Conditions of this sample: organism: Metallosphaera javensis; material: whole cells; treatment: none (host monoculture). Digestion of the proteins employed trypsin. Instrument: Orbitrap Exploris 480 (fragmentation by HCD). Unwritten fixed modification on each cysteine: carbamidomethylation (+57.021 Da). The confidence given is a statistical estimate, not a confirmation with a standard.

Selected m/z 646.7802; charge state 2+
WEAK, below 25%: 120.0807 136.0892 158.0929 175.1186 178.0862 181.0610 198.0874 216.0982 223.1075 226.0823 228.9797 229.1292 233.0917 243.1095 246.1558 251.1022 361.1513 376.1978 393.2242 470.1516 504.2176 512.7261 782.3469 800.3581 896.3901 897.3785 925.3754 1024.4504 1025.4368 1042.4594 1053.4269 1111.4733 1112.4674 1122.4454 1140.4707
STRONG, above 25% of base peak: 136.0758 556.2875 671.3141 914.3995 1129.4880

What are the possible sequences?
1. YSQNEDYFAR (confidence 99%)

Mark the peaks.
120.0807 F immonium, 136.0758 Y immonium, 158.0929 y1-NH3, 175.1186 y1, 198.0874 internal SQ-H2O, 216.0982 internal SQ, 223.1075 a2, 229.1292 y2-NH3, 233.0917 b2-H2O, 243.1095 internal QN, 246.1558 y2, 251.1022 b2, 361.1513 b3-H2O, 376.1978 y3-NH3, 393.2242 y3, 512.7261 y8-H2O(2+), 556.2875 y4, 671.3141 y5, 782.3469 y6-H2O, 800.3581 y6, 896.3901 y7-H2O, 897.3785 y7-NH3, 914.3995 y7, 1024.4504 y8-H2O, 1025.4368 y8-NH3, 1042.4594 y8, 1111.4733 y9-H2O, 1112.4674 y9-NH3, 1129.4880 y9

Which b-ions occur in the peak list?
b2.

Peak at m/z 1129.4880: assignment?
The peak at m/z 1129.4880 belongs to y9, i.e. the last 9 residues (SQNEDYFAR), charge 1+.